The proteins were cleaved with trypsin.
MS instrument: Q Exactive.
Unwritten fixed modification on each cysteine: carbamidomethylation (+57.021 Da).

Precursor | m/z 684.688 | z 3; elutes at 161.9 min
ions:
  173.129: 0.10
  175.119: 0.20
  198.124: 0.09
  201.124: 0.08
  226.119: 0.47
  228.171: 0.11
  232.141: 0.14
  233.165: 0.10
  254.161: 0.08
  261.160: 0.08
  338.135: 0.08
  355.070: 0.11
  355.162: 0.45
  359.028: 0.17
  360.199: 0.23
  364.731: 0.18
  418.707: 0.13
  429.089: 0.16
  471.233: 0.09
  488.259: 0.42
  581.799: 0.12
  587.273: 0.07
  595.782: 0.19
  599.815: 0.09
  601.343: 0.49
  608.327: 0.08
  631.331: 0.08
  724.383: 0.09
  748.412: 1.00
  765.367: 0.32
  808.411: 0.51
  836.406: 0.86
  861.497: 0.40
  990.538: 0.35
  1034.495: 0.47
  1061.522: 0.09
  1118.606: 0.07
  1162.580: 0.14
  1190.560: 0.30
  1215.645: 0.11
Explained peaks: nothing assigned
Best candidate: not identified
Neutral mass: 2051.042 Da